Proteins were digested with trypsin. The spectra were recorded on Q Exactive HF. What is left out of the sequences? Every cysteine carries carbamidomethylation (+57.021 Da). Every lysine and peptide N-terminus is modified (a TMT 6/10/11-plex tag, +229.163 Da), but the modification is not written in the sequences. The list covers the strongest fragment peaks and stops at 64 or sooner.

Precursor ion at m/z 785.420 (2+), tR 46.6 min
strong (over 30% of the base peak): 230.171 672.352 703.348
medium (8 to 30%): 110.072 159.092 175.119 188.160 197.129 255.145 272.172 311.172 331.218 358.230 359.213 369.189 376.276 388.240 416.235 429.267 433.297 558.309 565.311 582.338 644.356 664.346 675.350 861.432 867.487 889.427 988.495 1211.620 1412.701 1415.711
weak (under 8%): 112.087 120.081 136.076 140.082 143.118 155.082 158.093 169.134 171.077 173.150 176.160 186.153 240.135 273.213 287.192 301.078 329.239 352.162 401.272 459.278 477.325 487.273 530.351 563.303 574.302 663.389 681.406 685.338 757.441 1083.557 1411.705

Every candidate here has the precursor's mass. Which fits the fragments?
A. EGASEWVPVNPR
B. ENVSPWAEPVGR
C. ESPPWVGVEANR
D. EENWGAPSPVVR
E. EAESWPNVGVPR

Select A (EGASEWVPVNPR).

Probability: 99%
Marked peaks: 230.171 -> whole tag | 703.348 -> b5+ | 889.427 -> b6+ | 175.119 -> y1+ | 988.495 -> b7+ | 416.235 -> b2+ | 255.145 -> y2-NH3+ | 582.338 -> y5+ | 272.172 -> y2+ | 311.172 -> int(PVN) | 359.213 -> b1+ | 369.189 -> y3-NH3+ | 331.218 -> a1+ | 861.432 -> a6+ | 159.092 -> Imm-W | 867.487 -> y7+ | 388.240 -> a2+ | 1211.620 -> y11+ | 565.311 -> y5-NH3+ | 675.350 -> a5+ | 158.093 -> y1-NH3+ | 487.273 -> b3+ | 459.278 -> a3+ | 574.302 -> b4+ | 112.087 -> Imm-R-NH3 | 1083.557 -> y9+ | 681.406 -> y6+ | 685.338 -> b5-H2O+